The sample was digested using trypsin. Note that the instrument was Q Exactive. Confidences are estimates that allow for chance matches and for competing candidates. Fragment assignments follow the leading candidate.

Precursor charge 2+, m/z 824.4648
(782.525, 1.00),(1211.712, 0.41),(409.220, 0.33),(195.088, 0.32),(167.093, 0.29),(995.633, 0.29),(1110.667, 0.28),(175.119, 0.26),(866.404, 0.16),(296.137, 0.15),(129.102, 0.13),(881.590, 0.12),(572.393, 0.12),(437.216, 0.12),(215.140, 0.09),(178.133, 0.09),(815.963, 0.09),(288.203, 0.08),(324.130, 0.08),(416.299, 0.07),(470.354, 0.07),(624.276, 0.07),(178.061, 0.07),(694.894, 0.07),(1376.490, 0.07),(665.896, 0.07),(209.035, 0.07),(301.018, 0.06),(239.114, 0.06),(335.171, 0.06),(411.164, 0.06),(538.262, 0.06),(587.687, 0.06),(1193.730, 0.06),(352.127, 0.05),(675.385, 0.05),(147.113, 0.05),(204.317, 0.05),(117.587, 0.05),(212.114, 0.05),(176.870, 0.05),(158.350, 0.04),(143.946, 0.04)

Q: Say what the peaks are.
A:
- 175.119: y1
- 288.203: y2
- 416.299: y3
- 572.393: y5
- 782.525: y7
- 881.590: y8
- 995.633: y9
- 1110.667: y10
- 1211.712: y11
- 437.216: b4
- 538.262: b5
- 866.404: b8
- 694.894: y13-17^2
- 215.140: a2
- 409.220: a4
- 167.093: int. GH-28
- 195.088: int. GH
- 239.114: int. HT
- 296.137: int. GHT
- 324.130: int. EGH
- 411.164: int. GHTD

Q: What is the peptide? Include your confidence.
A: IEGHTDNVPIGVKLR
Est. probability: 99%